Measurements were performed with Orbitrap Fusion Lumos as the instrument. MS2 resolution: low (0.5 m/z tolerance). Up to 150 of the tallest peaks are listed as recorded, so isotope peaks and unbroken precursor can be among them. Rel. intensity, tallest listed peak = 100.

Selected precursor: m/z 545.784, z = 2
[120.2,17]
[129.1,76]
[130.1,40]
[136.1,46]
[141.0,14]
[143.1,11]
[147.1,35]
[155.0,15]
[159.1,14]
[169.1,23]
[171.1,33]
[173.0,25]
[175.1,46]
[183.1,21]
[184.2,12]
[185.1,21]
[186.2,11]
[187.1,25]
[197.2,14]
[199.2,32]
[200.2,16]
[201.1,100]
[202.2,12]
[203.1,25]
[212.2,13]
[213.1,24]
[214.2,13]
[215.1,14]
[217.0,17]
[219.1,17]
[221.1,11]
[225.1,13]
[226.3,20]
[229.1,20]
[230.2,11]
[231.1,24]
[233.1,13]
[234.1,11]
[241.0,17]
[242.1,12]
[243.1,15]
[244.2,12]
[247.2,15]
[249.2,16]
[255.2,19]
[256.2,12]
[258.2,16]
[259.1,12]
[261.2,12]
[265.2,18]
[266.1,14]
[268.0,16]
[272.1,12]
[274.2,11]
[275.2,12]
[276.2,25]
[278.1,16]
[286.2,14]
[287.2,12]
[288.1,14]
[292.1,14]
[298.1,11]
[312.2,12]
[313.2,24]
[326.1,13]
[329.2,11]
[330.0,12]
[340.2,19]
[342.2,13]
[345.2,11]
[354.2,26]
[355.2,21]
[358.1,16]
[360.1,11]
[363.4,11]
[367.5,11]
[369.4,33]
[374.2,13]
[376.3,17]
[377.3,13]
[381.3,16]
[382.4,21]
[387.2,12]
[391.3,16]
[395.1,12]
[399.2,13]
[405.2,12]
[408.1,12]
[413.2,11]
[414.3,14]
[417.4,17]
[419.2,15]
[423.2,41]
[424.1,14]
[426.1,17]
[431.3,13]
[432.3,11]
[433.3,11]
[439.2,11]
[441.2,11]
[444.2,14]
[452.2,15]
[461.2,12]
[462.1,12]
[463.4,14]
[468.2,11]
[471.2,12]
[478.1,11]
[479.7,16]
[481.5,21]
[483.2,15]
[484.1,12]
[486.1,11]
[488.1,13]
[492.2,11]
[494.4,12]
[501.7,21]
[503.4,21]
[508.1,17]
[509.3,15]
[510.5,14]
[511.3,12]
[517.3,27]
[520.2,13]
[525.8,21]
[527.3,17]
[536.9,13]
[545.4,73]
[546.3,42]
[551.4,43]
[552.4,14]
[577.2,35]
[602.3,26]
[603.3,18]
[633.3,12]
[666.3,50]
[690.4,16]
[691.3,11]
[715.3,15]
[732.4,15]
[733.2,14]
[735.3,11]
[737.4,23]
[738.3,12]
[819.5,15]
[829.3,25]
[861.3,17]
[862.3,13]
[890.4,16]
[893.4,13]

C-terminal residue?
Arginine, i.e. R.

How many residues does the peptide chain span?
It has 9 residues.

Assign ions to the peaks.
m/z 175.1: y1
m/z 423.2: y3
m/z 551.4: y4
m/z 666.3: y5
m/z 737.4: y6
m/z 369.4: y6++
m/z 241.0: b2
m/z 354.2: b3
m/z 213.1: a2
m/z 276.2: y2 or y4++
m/z 536.9: p-H2O++
m/z 424.1: y3 isotope
m/z 552.4: y4 isotope
m/z 738.3: y6 isotope

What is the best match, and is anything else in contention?
* [Ammonia-loss]-QELADKFTR 99%

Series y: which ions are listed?
y1, y3, y4, y5 and y6.

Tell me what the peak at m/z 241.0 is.
m/z 241.0: b2, the first 2 residues (QE), charge 1+.

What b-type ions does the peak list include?
b2 and b3.

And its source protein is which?
Serine/threonine-protein phosphatase CPPED1 (Cpped1, Q66H71), residues 228 to 236.